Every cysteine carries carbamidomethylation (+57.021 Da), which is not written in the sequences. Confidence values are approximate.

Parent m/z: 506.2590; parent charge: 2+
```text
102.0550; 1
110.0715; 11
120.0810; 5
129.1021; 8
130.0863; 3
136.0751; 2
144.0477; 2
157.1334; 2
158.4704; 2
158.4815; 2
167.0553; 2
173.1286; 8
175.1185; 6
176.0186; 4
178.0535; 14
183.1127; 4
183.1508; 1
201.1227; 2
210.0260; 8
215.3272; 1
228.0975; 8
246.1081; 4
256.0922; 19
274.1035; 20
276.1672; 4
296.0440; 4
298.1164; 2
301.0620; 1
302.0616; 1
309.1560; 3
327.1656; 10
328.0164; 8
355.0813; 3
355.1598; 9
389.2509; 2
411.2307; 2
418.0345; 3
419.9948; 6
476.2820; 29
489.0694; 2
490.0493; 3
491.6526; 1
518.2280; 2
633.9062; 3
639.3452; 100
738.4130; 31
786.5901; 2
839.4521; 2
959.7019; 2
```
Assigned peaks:
mz,ion
136.08,Imm-Y
173.13,int TV-CO
175.12,y1
183.11,int TV-H2O
201.12,int TV
246.11,a3
256.09,b3-H2O
274.10,b3
276.17,y2
355.16,b4-H2O
389.25,y3
411.23,y7-H2O 2+
476.28,y4
518.23,b5-H2O
639.35,y5
738.41,y6
Peptide call: DGTVYSITR (99%)
Mods: none | Calculated monoisotopic mass: 1010.5033 Da | Share of listed intensity explained: 65% | Bonds covered: 6 of 8 | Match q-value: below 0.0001 | Measured neutral mass: 1010.503 Da | Stretches of unproven order: D1-T3

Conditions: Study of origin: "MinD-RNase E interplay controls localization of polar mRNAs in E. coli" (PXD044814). Derived from Escherichia coli. Conditions of this sample: strain: chi1488 (minicell-producing); material: minicells (cell poles); extract: anti-GFP pull-down of MS2-GFP-bound RNA, on-bead tryptic digest. The proteins were cleaved with trypsin. The peptides were measured on Q Exactive Plus. These are deconvoluted peaks, so an ion of higher charge, the precursor included, can appear at its 1+ m/z.